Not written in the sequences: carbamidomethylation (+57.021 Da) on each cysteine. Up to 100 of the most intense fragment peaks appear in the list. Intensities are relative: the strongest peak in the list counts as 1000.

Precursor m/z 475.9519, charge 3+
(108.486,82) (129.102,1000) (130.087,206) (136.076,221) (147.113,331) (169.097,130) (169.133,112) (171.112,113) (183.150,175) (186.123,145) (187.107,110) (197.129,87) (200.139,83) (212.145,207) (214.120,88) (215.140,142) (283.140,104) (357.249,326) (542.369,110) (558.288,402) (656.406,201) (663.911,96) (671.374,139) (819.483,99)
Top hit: SGKGDIIVNGKPIK (confidence 90%)
Formula: C63H112N18O19
Precursor error: -0.9 ppm
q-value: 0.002
Observed mass: 1424.834 Da
Fragment ions: y1-H2O at 129.102 | y1-NH3 at 130.087 | y1 at 147.113 | y3 at 357.249 | y5 at 542.369 | b6 at 558.288 | y6 at 656.406 | b7 at 671.374

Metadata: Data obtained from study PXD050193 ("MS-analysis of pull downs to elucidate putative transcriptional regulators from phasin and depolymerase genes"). This sample is of Cupriavidus necator H16 origin. Sample details: strain: Re2058/pCB113 (derived from H16); material: promoter pull-down eluate from crude protein extract; medium: mineral salts medium with canola oil and urea; treatment: promoter DNA pull-down. The proteins had been digested by trypsin. For these measurements the instrument was Q Exactive HF. Fragments with a clear isotope pattern were recalculated as singly charged ions.